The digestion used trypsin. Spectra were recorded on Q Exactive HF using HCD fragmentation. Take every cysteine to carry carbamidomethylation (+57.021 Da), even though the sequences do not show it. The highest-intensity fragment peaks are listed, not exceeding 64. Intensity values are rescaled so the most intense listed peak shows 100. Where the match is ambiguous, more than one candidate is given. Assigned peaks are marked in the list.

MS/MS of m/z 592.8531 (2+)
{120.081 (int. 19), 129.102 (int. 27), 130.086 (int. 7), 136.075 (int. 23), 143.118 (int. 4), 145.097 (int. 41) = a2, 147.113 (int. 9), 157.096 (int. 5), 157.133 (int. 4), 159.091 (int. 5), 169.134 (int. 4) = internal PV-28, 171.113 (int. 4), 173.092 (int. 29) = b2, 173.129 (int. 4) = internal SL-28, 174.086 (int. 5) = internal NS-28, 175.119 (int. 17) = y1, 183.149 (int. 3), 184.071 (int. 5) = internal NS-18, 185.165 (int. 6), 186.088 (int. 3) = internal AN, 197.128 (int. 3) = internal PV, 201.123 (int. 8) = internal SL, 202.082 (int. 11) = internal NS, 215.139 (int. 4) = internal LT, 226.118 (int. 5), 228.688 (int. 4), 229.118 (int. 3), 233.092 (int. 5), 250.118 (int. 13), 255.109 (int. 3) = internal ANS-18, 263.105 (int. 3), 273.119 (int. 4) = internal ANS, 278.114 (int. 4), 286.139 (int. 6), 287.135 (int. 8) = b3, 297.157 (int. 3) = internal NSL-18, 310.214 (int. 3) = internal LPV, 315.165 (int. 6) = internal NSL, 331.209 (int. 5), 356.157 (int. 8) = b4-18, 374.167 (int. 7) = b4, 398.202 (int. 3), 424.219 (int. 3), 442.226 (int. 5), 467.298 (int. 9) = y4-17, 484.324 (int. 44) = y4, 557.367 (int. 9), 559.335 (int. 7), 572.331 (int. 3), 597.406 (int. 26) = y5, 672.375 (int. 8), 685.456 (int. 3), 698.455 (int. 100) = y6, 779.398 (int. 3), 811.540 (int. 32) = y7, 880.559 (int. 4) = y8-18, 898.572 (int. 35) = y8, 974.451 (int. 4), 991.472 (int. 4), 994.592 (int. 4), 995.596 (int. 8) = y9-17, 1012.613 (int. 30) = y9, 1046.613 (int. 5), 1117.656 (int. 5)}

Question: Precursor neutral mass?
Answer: With 1.00728 as the proton mass, (m/z − 1.00728) × 2 = 1183.692 Da.

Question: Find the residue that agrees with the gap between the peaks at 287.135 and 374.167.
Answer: Spacing 87.032 -> serine (S), residue mass 87.032.

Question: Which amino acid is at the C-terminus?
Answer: R, that is, arginine.

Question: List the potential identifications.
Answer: TANSLTLPVLR
ID confidence: very high, 99%
Alternative assignments: none in contention